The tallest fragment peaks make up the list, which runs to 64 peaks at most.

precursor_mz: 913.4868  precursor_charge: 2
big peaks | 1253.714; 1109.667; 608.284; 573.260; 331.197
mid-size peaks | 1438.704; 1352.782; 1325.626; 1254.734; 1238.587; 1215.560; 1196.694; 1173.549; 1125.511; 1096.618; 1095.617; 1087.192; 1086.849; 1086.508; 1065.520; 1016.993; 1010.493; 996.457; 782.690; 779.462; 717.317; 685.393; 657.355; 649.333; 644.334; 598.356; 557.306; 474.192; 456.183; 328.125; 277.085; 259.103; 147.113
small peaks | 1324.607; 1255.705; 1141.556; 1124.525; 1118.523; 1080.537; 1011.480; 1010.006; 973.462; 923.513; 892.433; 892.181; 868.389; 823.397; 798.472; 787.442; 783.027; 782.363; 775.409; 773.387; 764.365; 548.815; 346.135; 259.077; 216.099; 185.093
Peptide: [Carbamyl]-GGTSQVGSPTLLSPAVPSK (0.99)
Share of listed intensity explained: 50%
Bond coverage: 11 of 18
Protein: Structure-specific endonuclease subunit SLX4 (SLX4, Q8IY92)
Residues: 1063-1081
Taxon: Homo sapiens
Ions assigned:
- 147.113: y1
- 331.197: y3
- 598.356: y6
- 685.393: y7
- 798.472: y8
- 1109.667: y11
- 1196.694: y12
- 1253.714: y13
- 1352.782: y14
- 259.103: b3
- 346.135: b4
- 474.192: b5
- 573.260: b6
- 717.317: b8
- 328.125: b4-H2O
- 456.183: b5-H2O
- 1010.493: b11-H2O
- 1011.480: b11-NH3
- 185.093: SP internal
- 216.099: SQ internal

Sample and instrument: The sample originates from Homo sapiens. The study identifies SUMO-2 target proteins whose SUMOylation changes under replication stress in human cells. U2OS cells expressing His10-SUMO-2 were treated with hydroxyurea for 0, 2 or 24 hours, with parental U2OS cells as purification control, in five biological replicates; a site-specific approach mapped SUMO-2 acceptor lysines. The sample: strain: U2OS; treatment: hydroxyurea; time: 2 h; extract: His10-SUMO-2 conjugate purification (denaturing). The proteins had been digested by trypsin. Dissociation method: HCD.